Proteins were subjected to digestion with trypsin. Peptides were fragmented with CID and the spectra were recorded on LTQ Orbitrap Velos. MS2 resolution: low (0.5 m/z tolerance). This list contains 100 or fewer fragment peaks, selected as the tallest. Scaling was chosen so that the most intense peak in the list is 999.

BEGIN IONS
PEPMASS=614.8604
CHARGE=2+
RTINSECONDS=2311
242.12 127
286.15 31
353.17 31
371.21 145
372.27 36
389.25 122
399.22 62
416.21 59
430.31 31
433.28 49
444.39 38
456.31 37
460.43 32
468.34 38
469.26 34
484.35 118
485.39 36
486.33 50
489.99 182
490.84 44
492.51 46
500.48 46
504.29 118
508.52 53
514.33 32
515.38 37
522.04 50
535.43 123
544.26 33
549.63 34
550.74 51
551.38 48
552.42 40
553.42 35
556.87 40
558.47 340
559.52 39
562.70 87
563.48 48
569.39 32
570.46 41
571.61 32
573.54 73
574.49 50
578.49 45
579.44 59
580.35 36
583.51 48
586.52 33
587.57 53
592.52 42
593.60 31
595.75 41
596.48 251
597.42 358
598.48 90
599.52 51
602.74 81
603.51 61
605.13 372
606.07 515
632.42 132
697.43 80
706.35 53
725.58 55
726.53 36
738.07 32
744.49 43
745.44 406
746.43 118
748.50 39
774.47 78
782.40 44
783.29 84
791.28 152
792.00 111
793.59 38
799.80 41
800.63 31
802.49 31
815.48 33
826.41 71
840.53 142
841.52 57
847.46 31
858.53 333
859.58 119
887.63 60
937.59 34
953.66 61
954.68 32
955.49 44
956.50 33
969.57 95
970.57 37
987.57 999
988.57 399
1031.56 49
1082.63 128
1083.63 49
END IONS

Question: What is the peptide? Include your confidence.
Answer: LKEILQDIEK (99%)

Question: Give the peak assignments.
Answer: y8 987.57, parent-18(2+) 606.07, y6 745.44, y8+i 988.57, b5 597.42, y9(2+) 558.47, y7 858.53, b3 371.21, b7 840.53, y5 632.42, b9 1082.63, b2 242.12, y3 389.25, y7+i 859.58, y4 504.29, y6+i 746.43, b4 484.35, y8-18 969.57, b5+i 598.48, b8 953.66, b5-18 579.44, y4-18 486.33, b9+i 1083.63, a4 456.31, b4+i 485.39, b8+i 954.68, b3-18 353.17

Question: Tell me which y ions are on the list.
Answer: y3, y4, y5, y6, y7, y8 and y9.

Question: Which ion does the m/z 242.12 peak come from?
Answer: The signal at m/z 242.12 corresponds to b2, namely the first 2 residues (LK), charge 1+.